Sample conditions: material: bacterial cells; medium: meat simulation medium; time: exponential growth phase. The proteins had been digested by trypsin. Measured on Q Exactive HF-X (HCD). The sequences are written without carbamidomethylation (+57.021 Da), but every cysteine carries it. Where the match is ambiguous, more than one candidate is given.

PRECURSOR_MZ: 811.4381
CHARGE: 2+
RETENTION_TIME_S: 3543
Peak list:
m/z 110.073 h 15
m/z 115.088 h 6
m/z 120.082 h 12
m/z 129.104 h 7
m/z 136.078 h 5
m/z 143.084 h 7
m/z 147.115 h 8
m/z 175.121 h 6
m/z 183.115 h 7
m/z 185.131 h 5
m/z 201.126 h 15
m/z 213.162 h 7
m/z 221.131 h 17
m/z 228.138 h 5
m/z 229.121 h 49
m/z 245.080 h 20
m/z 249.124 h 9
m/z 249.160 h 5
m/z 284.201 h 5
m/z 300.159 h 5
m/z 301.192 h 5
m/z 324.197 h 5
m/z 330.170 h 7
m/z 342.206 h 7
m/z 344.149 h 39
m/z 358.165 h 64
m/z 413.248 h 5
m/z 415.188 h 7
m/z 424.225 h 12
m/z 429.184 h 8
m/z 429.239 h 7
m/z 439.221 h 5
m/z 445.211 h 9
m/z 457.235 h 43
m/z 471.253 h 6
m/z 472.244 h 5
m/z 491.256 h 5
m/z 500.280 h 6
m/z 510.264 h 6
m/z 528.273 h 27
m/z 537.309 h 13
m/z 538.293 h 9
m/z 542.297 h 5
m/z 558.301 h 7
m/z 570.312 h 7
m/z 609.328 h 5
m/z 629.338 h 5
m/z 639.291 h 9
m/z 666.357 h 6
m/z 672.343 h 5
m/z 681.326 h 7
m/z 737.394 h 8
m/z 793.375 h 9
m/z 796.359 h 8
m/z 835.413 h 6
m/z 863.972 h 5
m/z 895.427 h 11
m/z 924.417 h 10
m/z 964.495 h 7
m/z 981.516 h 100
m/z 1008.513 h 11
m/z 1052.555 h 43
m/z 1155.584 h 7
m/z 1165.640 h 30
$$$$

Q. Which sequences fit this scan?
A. IDEVLAPFAELNYK
Conf.: 99%
Other candidates: nothing close

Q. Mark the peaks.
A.
* 981.516 = y8
* 358.165 = b3
* 229.121 = b2
* 1052.555 = y9
* 457.235 = b4
* 344.149 = int. DEV
* 1165.640 = y10
* 245.080 = int. DE
* 201.126 = a2
* 537.309 = y4
* 424.225 = y3
* 120.082 = Imm-F
* 445.211 = int. PFAE
* 147.115 = y1
* 737.394 = y6
* 129.104 = y1-18
* 342.206 = int. EVL
* 429.239 = a4
* 330.170 = a3
* 213.162 = int. VL
* 558.301 = int. PFAEL
* 964.495 = y8-17
* 666.357 = y5
* 185.131 = int. LA
* 672.343 = int. PFAELN
* 136.078 = Imm-Y
* 324.197 = int. EVL-18
* 413.248 = int. EVLA
* 228.138 = int. LN
* 491.256 = y8^2
* 284.201 = int. VLA
* 439.221 = b4-18
Another precursor seems to contribute: AATDLIHCEEHFLVDEFTER, 3+, precursor 811.39. Ions: b2 143.084, y1 175.121, b5 472.244, y5 681.326, y6 796.359, y7 895.427, y8 1008.513, y9 1155.584